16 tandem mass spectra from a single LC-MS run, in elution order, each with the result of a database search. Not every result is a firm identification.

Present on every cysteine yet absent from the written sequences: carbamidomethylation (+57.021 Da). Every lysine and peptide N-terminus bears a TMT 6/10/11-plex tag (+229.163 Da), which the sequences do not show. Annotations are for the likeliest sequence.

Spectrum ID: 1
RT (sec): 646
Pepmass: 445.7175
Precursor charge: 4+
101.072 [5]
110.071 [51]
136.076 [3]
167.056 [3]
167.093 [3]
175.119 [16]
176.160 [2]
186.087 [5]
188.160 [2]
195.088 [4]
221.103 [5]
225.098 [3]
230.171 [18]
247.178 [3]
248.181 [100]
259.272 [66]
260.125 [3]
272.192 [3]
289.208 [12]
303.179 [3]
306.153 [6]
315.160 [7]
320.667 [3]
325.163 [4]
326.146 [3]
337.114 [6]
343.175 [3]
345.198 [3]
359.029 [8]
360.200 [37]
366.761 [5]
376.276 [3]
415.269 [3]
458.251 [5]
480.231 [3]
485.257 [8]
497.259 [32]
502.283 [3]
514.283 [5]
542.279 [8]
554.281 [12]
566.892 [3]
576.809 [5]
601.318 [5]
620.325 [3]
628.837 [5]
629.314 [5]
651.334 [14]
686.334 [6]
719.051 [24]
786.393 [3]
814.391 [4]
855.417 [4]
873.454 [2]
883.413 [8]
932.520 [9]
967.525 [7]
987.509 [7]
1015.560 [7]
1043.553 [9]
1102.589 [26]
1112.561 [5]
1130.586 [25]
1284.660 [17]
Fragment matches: nothing assigned
Matches: no reliable match

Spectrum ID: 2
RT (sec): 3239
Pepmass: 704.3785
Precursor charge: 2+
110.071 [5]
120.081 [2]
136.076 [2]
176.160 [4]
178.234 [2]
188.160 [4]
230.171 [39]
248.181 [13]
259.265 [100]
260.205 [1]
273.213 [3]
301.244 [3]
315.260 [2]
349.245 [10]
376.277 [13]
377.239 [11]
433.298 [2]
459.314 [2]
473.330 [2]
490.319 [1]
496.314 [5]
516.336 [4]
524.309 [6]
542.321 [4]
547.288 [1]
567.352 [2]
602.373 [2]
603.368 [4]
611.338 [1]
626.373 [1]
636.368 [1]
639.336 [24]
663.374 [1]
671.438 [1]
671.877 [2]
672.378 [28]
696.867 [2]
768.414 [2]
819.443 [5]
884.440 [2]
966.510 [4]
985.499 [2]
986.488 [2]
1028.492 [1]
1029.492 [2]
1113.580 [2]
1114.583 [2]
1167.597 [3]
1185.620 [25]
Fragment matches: y1 (376.277), y3 (626.373), b1 (377.239), b2 (524.309), a1 (349.245), a2 (496.314), F immonium (120.081), Y immonium (136.076), tag ion (230.171)
Matches: {"FFEESYK": "40%"}

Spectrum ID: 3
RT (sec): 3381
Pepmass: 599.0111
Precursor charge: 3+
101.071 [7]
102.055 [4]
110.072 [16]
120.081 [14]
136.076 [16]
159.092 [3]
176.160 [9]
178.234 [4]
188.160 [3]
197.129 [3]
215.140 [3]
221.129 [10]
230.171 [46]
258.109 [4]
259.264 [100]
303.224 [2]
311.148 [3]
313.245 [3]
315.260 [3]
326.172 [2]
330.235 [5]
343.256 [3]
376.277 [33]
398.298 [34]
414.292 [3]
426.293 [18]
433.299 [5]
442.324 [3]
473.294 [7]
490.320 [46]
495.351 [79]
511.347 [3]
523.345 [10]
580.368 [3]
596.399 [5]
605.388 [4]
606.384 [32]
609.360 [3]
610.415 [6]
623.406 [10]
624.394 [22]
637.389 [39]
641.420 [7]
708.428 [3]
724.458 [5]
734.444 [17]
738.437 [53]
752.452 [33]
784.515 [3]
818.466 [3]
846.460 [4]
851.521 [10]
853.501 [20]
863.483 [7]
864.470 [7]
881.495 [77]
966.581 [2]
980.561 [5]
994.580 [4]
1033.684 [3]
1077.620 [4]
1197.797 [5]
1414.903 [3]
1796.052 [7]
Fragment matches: nothing assigned
Matches: no peptide assigned

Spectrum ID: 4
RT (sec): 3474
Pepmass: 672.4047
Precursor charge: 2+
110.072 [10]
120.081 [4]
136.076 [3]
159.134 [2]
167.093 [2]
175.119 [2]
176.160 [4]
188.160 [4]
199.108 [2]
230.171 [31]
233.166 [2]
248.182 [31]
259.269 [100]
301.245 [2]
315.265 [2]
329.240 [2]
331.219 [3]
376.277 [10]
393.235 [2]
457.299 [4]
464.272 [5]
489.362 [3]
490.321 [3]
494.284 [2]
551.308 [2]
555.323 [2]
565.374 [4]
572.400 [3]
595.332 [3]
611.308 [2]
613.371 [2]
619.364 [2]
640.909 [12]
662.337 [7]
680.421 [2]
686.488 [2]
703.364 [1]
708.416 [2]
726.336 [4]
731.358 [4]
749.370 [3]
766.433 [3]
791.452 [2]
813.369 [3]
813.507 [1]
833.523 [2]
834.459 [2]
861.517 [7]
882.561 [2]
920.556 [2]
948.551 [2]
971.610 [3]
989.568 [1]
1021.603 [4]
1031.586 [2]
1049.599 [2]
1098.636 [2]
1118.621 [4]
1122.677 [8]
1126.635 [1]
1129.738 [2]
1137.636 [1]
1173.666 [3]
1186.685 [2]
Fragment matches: y1 (376.277), y2 (489.362), b1 (331.219), b2 (494.284), b3 (595.332), b4 (708.416), y3-CH4SO (572.400), b5-CH4SO (791.452), a4 (680.421), Y immonium (136.076), tag ion (230.171)
Matches: {"TYTIM[+15.9949]LK": "80%"}

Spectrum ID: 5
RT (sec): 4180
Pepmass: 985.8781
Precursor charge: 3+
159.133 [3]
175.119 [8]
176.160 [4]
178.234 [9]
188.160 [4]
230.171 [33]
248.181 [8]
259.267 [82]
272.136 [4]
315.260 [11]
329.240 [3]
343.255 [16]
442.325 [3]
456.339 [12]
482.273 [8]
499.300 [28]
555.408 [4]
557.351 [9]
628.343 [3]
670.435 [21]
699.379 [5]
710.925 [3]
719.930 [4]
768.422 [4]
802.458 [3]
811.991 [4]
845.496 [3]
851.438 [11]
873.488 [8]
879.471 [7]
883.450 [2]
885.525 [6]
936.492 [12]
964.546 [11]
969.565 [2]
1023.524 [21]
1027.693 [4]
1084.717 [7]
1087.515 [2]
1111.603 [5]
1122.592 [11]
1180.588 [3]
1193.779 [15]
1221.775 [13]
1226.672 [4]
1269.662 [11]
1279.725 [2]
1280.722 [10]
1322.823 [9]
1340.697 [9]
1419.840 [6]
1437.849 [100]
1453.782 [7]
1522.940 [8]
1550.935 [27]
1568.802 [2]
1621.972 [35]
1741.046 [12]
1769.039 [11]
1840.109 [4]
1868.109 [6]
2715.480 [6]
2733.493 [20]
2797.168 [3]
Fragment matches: nothing assigned
Matches: unassigned
Seems to contain ions of: LLVDKGHTDIAFVSGPM[+15.9949]AEPINR (3+), giving y1 (175.119), b2 (456.339), y4 (499.300), b3 (555.408), y5 (628.343), b4 (670.435), y6 (699.379), b5 (1027.693), b6 (1084.717), y10 (1087.515), b7 (1221.775), b8 (1322.823), b9 (1437.849), b10 (1550.935), b11 (1621.972), b12 (1769.039), b13 (1868.109)

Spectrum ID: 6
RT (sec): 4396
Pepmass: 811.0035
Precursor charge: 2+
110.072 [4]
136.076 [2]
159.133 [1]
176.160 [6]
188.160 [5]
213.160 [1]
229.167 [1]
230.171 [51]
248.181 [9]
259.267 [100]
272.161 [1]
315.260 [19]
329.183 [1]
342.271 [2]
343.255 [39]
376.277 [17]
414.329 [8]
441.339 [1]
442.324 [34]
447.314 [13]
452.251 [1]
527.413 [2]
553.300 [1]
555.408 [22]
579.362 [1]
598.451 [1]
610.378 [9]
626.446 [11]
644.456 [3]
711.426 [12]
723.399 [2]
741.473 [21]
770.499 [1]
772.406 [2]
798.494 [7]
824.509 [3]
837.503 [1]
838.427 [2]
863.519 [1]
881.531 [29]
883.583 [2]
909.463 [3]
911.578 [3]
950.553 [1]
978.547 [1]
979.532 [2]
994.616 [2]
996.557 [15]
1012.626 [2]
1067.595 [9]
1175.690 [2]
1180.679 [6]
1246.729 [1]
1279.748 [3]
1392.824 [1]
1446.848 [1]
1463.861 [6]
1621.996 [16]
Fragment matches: nothing assigned
Matches: none found
Seems to contain ions of: LVLADGITYAK (2+), giving y1 (376.277), b2 (442.324), y2 (447.314), b3 (555.408), y3 (610.378), b4 (626.446), y4 (711.426), b5 (741.473), b6 (798.494), y5 (824.509), y6 (881.531), b7 (911.578), y7 (996.557), b8 (1012.626), y8 (1067.595), b9 (1175.690), y9 (1180.679), b10 (1246.729), y10 (1279.748)

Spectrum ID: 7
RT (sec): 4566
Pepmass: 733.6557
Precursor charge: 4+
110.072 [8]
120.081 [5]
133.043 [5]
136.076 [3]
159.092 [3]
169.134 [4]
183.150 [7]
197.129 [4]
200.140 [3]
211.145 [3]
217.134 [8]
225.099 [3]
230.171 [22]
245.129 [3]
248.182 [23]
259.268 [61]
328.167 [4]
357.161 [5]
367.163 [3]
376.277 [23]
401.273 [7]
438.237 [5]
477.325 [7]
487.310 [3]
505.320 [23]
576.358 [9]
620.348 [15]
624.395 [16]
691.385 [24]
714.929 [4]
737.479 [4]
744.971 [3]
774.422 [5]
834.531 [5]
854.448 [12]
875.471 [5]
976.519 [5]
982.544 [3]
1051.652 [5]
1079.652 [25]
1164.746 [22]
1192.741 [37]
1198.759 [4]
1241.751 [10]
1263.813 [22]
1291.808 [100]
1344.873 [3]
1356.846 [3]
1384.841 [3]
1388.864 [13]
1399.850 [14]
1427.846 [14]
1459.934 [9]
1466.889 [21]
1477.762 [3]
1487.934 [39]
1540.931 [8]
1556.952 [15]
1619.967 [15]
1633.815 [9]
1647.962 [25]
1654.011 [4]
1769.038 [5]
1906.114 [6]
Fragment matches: nothing assigned
Matches: not identified

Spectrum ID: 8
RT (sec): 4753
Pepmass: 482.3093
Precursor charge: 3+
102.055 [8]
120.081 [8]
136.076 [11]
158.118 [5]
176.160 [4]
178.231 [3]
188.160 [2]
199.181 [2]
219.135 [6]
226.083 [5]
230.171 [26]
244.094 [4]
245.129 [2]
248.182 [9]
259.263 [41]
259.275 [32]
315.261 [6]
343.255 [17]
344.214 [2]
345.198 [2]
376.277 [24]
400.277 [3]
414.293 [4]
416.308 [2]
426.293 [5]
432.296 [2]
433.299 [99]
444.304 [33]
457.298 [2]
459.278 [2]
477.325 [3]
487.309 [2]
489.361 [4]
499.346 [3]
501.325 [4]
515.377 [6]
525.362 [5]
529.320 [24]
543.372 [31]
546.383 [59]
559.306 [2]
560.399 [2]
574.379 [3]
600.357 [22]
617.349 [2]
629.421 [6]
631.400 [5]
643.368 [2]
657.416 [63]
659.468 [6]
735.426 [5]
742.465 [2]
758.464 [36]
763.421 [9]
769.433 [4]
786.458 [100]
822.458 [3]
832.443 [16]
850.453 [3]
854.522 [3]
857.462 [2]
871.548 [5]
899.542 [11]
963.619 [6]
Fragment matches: y1 (376.277), y2 (433.299), y3 (546.383), y4 (659.468), b1 (343.255), b2 (444.304), b3 (543.372), b4 (657.416), b5 (786.458), b6 (899.542), b2-H2O (426.293), b3-H2O (525.362), b5-NH3 (769.433), a1 (315.261), a2 (416.308), a3 (515.377), a4 (629.421), a5 (758.464), a6 (871.548), NE-H2O internal (226.083), NE internal (244.094), E immonium (102.055), tag ion (230.171)
Matches: {"LTVNELLGK": "99%"}
Intensity explained: 68% | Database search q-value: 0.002 | Taxon: Bacillus subtilis | Order not shown by the fragments: none

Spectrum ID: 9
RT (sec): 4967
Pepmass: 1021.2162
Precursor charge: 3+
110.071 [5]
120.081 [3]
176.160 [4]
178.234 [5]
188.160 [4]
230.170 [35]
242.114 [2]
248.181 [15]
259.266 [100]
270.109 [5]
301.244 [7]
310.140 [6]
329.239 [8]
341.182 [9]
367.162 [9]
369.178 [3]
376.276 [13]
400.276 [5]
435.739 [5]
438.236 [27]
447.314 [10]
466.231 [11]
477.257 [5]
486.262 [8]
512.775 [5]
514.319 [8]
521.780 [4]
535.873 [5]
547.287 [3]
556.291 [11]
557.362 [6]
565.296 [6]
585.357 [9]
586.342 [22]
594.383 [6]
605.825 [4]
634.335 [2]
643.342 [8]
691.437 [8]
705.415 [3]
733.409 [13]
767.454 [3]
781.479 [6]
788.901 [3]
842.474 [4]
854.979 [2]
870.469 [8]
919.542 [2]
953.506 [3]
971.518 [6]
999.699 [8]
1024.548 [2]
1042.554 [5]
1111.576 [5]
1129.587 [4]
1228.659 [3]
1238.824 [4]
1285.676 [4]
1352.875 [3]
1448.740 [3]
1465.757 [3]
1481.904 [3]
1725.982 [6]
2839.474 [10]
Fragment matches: y1 (376.276), y2 (447.314), y3 (594.383), b1 (329.239), b2 (400.276), b4 (514.319), b5 (585.357), b7 (781.479), y6-CH4SO (919.542), a1 (301.244), a5 (557.362), F immonium (120.081), tag ion (230.170)
Matches: {"VAGGAPVFFCNDQKEM[+15.9949]ELFAK": "90%"}
Intensity explained: 22% | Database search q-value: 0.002 | Taxon: Bacillus subtilis | Order not shown by the fragments: P6-V7, F8-L18

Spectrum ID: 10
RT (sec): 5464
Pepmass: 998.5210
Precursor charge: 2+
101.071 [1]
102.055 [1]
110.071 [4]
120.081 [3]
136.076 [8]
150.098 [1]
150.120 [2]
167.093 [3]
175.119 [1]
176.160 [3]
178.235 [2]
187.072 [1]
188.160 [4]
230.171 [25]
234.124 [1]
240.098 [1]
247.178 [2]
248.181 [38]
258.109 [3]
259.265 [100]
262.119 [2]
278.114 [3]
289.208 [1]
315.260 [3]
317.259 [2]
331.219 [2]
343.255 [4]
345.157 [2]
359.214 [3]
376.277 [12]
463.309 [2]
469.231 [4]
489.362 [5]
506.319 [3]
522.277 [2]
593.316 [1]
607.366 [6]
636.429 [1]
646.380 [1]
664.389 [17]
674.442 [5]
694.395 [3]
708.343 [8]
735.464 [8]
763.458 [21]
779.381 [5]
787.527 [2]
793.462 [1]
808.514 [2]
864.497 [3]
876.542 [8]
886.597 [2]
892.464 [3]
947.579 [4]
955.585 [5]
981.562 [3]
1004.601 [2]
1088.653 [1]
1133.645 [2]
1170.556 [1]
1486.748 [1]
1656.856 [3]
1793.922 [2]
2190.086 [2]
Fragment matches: nothing assigned
Matches: unknown

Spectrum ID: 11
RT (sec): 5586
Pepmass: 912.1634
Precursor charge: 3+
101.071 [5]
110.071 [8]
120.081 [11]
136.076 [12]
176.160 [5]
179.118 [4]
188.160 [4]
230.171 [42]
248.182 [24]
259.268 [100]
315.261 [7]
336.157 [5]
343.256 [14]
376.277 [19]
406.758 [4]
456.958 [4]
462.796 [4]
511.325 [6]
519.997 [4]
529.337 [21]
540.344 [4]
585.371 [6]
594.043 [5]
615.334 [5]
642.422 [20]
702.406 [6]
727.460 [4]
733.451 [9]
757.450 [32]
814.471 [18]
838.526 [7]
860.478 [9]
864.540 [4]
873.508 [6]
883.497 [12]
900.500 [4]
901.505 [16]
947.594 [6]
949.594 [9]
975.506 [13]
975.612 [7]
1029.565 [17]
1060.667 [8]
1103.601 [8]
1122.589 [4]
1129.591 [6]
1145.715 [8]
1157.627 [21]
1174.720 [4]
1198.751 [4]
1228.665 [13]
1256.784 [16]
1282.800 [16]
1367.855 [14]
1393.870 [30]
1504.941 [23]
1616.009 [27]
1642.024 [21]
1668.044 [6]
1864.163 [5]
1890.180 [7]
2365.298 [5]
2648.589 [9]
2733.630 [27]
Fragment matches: nothing assigned
Matches: no reliable match

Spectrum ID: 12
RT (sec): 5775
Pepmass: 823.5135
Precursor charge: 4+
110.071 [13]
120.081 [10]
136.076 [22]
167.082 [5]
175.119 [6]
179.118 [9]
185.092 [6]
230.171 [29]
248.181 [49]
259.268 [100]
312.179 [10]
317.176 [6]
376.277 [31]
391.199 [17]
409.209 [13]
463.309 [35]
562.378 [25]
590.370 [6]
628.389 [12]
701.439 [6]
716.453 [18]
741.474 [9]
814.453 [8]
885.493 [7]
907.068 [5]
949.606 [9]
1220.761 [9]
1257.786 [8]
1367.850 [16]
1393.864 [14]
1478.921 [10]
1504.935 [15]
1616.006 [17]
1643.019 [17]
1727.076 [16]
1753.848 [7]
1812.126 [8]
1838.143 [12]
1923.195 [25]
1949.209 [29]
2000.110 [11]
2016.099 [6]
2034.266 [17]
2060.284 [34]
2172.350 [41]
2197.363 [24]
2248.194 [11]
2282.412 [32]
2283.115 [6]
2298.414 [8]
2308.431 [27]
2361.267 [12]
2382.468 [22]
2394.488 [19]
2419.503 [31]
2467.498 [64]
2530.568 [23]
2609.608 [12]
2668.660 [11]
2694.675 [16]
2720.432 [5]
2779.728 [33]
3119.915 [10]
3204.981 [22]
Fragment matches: nothing assigned
Matches: none found

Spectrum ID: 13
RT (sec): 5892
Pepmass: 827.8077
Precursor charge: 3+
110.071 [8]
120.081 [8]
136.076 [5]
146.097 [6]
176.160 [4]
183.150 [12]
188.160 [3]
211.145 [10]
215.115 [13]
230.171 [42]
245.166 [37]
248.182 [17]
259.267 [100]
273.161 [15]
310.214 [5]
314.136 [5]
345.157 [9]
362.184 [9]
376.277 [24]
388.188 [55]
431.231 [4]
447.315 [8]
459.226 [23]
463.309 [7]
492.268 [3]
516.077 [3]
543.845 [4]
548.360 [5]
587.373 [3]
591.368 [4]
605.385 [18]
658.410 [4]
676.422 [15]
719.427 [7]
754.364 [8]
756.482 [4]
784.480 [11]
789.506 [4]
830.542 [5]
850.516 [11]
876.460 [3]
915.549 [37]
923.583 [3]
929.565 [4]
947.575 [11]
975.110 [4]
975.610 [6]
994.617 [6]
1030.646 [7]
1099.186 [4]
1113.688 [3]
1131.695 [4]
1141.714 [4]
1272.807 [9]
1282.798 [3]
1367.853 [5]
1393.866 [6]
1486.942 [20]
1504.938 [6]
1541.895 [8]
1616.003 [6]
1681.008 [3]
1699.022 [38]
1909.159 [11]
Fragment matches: nothing assigned
Matches: unassigned

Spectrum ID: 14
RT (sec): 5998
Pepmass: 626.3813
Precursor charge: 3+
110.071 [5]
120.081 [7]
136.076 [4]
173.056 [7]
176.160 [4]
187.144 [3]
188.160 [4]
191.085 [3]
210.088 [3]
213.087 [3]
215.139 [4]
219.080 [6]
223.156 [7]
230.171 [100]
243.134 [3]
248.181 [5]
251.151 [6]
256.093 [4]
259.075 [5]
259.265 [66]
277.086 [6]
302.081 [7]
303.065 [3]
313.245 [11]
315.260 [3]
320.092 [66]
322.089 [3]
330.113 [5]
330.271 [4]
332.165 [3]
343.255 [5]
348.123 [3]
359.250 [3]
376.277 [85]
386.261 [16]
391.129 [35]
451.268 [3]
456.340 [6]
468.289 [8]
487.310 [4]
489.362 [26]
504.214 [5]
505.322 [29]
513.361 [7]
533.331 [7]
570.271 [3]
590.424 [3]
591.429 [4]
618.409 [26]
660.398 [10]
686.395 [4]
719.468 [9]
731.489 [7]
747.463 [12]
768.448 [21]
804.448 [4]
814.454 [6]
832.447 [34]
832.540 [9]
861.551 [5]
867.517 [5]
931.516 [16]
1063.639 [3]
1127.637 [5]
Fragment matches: nothing assigned
Matches: no peptide assigned

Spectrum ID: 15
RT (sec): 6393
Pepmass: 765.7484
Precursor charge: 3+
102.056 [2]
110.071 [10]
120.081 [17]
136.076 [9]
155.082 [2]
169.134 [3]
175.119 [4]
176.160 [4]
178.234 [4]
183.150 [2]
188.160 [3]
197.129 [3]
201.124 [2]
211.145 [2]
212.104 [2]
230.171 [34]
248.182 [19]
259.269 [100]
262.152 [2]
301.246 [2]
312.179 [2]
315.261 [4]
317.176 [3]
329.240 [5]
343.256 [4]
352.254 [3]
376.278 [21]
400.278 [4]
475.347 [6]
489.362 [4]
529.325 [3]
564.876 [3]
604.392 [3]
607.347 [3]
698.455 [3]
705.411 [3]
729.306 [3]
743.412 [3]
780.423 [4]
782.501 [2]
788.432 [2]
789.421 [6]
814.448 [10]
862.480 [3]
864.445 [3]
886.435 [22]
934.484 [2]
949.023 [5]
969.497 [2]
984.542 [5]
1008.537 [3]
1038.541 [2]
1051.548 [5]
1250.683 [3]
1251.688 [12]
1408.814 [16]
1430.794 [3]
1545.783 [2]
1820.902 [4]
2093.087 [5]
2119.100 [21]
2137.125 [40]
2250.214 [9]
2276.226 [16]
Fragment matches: nothing assigned
Matches: unknown

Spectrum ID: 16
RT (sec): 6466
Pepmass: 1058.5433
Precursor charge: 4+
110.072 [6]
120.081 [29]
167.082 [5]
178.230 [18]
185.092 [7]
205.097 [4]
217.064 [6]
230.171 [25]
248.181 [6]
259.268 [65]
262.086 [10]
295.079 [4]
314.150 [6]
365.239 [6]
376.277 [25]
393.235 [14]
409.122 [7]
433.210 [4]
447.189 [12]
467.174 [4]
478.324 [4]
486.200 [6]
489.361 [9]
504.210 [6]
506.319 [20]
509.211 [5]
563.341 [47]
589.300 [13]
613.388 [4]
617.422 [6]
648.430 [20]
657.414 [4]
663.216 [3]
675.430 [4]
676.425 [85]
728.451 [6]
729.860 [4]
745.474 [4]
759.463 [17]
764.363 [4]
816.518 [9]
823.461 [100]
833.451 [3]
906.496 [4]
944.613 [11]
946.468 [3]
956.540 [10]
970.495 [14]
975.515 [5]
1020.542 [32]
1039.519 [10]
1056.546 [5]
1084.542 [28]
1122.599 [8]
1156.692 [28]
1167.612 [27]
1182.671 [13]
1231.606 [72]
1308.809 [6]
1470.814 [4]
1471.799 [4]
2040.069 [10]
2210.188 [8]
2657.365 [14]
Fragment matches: nothing assigned
Matches: unknown

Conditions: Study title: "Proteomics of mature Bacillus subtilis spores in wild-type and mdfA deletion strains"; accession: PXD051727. In terms of species, the sample is from Bacillus subtilis PY79. The sample: strain: PY79; material: mature spores; extract: high pH reversed-phase peptide fraction; fraction: 6. The digest was prepared with trypsin. Analysis was carried out on Orbitrap Fusion.